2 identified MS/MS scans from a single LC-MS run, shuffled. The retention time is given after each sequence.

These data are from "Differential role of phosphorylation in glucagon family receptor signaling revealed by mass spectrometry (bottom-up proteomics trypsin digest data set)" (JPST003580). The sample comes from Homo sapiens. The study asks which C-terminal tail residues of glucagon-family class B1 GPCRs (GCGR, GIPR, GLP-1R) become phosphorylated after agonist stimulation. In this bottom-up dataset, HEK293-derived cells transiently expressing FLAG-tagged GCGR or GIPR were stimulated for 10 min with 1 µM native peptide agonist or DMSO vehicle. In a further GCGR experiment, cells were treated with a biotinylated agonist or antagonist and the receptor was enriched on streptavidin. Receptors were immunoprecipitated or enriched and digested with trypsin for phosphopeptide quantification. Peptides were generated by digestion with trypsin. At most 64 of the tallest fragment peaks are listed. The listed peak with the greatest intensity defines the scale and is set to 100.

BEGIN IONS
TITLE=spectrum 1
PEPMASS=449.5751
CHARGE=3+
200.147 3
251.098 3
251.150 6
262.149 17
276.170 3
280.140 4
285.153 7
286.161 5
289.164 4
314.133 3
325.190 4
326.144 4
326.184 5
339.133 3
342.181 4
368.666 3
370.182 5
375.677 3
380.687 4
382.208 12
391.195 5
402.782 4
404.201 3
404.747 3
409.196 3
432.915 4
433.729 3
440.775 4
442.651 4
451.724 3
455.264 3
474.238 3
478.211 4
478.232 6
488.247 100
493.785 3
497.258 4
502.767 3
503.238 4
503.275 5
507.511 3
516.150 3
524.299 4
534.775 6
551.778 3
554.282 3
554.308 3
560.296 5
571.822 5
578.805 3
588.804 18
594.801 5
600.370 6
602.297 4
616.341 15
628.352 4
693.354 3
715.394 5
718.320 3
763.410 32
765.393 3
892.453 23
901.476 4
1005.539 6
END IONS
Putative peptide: [Carbamidomethyl]-LGNIEFKPESR - 0.85
Interpreted peaks:
- y2 +SR, 262.149
- y3 +E, 391.195
- y4 +P, 488.247
- y5 +K, 616.341
- y6 +F, 763.410
- y6^2+, 382.208
- y7 +E, 892.453
- y8 +I, 1005.539
- y8^2+, 503.275
- y9^2+ +N, 560.296
- y10^2+ +G, 588.804
- b3 +[Carbamidomethyl]-LGN, 342.181
- b4 +I, 455.264
- y9-NH3^2+, 551.778
- b9-NH3^2+, 534.775
- int(FK), 276.170
- int(PES), 314.133
Retention time: 33.9 min

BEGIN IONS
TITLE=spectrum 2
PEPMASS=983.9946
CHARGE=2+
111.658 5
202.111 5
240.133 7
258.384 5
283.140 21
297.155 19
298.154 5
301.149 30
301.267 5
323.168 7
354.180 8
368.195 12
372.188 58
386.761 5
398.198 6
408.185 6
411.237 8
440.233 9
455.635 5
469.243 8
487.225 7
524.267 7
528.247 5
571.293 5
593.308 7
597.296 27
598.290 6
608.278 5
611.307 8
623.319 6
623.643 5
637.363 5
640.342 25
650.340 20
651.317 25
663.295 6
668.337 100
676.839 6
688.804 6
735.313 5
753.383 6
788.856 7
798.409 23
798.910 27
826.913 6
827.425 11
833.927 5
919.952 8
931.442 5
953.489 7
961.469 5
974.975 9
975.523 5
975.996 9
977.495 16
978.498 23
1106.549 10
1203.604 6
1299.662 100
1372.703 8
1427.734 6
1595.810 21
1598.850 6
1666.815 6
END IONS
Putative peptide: [Carbamidomethyl]-ATAAPAGAPPQPQDLEFTK - 0.85
Interpreted peaks:
- y4, 524.267
- y5 +L, 637.363
- y8 +PQD, 977.495
- y11 +PPQ, 1299.662
- y11^2+, 650.340
- y13 +GA, 1427.734
- y15 +PA, 1595.810
- y15^2+, 798.409
- y16 +A, 1666.815
- y16^2+, 833.927
- y18^2+ +TA, 919.952
- b3 +[Carbamidomethyl]-ATA, 301.149
- b4 +A, 372.188
- b5 +P, 469.243
- b7 +AG, 597.296
- b8 +A, 668.337
- y12-H2O^2+, 676.839
- b3-H2O, 283.140
- b4-H2O, 354.180
- a8, 640.342
- prec-H2O^2+, 974.975
- int(AAP), 240.133
- int(APAG), 297.155
- y15^2+ 13C, 798.910
Retention time: 42.4 min